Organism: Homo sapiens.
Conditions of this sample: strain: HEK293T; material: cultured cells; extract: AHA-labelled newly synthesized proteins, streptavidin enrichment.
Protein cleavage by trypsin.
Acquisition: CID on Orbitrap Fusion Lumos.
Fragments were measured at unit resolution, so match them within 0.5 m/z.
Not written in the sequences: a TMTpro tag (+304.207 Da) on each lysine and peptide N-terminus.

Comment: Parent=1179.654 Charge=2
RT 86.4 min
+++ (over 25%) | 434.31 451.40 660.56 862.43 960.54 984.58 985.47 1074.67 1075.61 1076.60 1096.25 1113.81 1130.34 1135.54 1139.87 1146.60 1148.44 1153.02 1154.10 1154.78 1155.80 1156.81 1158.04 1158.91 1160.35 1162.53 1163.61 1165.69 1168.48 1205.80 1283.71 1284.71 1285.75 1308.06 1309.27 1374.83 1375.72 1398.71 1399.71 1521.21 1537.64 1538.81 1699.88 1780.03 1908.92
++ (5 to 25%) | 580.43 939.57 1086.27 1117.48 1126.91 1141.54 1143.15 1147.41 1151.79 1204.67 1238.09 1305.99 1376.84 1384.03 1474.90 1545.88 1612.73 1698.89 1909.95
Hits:
1. ELLSNVDEGIYQLEK (0.99)
Monoisotopic mass: 2357.2975 Da; Intensity explained: 20%; Bond coverage: 8 of 14; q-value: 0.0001; Source protein: Rho guanine nucleotide exchange factor 2 (ARHGEF2, Q92974); Observed mass: 2357.293 Da
Fragment annotation: 451.40 (y1), 580.43 (y2), 984.58 (y5), 1154.78 (y7), 1283.71 (y8), 1398.71 (y9), 1698.89 (y12), 434.31 (b1), 660.56 (b3), 960.54 (b6), 1075.61 (b7), 1204.67 (b8), 1374.83 (b10)